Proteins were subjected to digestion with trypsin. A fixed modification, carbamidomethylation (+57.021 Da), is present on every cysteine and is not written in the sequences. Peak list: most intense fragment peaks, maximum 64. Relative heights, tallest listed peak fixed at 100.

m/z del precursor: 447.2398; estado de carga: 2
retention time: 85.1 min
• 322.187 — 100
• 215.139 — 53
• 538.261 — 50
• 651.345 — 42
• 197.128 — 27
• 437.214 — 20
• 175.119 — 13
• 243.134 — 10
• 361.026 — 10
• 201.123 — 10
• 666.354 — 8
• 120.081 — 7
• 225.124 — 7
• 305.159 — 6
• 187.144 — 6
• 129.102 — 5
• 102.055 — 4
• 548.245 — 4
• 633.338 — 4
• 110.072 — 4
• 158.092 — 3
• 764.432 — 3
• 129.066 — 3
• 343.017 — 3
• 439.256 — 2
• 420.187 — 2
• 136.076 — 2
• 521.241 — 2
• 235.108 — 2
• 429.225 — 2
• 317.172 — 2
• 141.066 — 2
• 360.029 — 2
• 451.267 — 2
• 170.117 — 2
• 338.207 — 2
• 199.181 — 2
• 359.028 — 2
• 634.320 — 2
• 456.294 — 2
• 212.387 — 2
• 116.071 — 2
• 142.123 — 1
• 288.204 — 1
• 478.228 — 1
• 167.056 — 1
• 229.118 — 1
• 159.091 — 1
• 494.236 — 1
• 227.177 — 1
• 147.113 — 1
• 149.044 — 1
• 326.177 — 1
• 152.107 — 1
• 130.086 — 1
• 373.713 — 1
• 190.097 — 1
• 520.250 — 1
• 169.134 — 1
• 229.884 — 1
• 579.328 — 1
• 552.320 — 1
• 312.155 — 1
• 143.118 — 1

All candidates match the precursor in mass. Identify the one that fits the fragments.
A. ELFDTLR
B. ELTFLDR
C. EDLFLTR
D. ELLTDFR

Answer D: ELLTDFR. b and y ions matched: 6 for A, 5 for B, 2 for C and 8 for D.

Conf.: 0.99
Peaks accounted for:
* 102.055 = a1
* 120.081 = imm. F
* 158.092 = y1-NH3
* 175.119 = y1
* 199.181 = internal LL-CO
* 215.139 = a2
* 225.124 = b2-H2O
* 227.177 = internal LL
* 243.134 = b2
* 305.159 = y2-NH3
* 317.172 = y5-H2O²⁺
* 322.187 = y2
* 326.177 = y5²⁺
* 338.207 = b3-H2O
* 373.713 = y6-H2O²⁺
* 420.187 = y3-NH3
* 437.214 = y3
* 439.256 = b4-H2O
* 520.250 = y4-H2O
* 521.241 = y4-NH3
* 538.261 = y4
* 633.338 = y5-H2O
* 634.320 = y5-NH3
* 651.345 = y5
* 764.432 = y6